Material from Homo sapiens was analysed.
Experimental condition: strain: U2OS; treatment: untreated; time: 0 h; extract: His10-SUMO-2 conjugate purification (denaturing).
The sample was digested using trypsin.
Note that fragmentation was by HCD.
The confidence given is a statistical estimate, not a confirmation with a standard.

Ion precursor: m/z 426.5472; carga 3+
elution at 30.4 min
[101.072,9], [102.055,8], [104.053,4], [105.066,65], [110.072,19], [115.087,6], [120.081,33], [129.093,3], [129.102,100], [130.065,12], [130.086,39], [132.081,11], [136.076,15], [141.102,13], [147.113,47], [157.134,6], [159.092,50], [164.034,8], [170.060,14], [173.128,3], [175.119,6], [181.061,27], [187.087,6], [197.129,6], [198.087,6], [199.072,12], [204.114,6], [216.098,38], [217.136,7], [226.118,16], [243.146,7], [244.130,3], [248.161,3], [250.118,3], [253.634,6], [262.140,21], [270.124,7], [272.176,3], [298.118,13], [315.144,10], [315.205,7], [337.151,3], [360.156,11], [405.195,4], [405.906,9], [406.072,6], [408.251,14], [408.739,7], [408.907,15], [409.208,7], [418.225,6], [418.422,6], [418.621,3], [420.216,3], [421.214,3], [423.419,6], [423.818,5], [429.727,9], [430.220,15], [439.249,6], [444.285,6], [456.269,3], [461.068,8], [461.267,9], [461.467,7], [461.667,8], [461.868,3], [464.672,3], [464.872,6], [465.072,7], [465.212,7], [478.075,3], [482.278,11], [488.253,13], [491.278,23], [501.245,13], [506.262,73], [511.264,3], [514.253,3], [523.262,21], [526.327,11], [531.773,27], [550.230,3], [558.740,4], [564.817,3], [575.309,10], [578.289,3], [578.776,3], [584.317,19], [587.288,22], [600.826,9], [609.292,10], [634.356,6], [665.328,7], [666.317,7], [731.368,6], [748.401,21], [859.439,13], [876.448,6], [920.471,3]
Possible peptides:
* SQWQNKPFDK	confident
PTMs: none; Chemical formula: C58H84N16O17; Precursor mass error: -0.2 ppm; Intensity explained: 49%; Protein: KAT8 regulatory NSL complex subunit 1 (KANSL1, Q7Z3B3); Species: Homo sapiens; Precursor neutral mass: 1276.620 Da; Order not shown by the fragments: S1-Q2, W3-Q4
Interpreted peaks: imm(Q) (101.072), imm(F) (120.081), y1-H2O (129.102), y1-NH3 (130.086), y1 (147.113), imm(W) (159.092), b2-H2O (198.087), b2-NH3 (199.072), b2 (216.098), y2-H2O (244.130), y4(2+) (253.634), y2 (262.140), int. PFD (360.156), y3 (409.208), y7-H2O(2+) (429.727), y7-NH3(2+) (430.220), y4-H2O (488.253), y4 (506.262), y8-NH3(2+) (523.262), y8(2+) (531.773), y9-NH3(2+) (587.288), y5 (634.356), y6-NH3 (731.368), y6 (748.401), y7-NH3 (859.439)